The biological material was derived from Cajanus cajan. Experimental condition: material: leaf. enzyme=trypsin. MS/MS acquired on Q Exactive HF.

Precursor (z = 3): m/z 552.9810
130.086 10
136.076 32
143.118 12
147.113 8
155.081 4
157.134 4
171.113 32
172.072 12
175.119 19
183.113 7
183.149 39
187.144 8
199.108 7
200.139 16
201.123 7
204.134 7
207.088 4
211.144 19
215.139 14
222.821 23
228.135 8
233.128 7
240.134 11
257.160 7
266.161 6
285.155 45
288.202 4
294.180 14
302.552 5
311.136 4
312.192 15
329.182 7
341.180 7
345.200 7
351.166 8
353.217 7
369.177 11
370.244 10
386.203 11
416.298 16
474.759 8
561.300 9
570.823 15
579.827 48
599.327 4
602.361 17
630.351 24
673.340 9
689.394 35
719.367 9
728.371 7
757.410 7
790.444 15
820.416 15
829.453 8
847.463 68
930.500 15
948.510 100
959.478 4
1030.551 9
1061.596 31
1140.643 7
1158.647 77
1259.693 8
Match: LGNITPLTGTSGEIRK, near certain, 99%
Mods: none; Calculated mass: 1655.9206 Da; Mass error: +0.3 ppm; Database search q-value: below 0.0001; Organism: Cajanus cajan; Order not fixed by the main ion series: L1-G2, G12-E13, I14-R15
Labelled peaks:
130.086 10 y1-NH3
136.076 32 unassigned
143.118 12 a2
147.113 8 y1
155.081 4 unassigned
157.134 4 unassigned
171.113 32 b2
172.072 12 int GN
175.119 19 unassigned
183.113 7 unassigned
183.149 39 int PL-CO
187.144 8 int IT-CO
199.108 7 int TP
200.139 16 y3-NH3++
201.123 7 unassigned
204.134 7 unassigned
207.088 4 unassigned
211.144 19 int PL
215.139 14 int IT
222.821 23 unassigned
228.135 8 int NI
233.128 7 unassigned
240.134 11 unassigned
257.160 7 a3
266.161 6 unassigned
285.155 45 b3
288.202 4 unassigned
294.180 14 int ITP-H2O
302.552 5 unassigned
311.136 4 unassigned
312.192 15 int ITP
329.182 7 int NIT
341.180 7 unassigned
345.200 7 y6++
351.166 8 unassigned
353.217 7 unassigned
369.177 11 unassigned
370.244 10 unassigned
386.203 11 int GNIT
416.298 16 y3
474.759 8 y9++
561.300 9 unassigned
570.823 15 y11-H2O++
579.827 48 y11++
599.327 4 unassigned
602.361 17 y5
630.351 24 y12++
673.340 9 unassigned
689.394 35 y6
719.367 9 unassigned
728.371 7 unassigned
757.410 7 unassigned
790.444 15 y7
820.416 15 unassigned
829.453 8 y8-H2O
847.463 68 y8
930.500 15 y9-H2O
948.510 100 y9
959.478 4 unassigned
1030.551 9 unassigned
1061.596 31 y10
1140.643 7 y11-H2O
1158.647 77 y11
1259.693 8 y12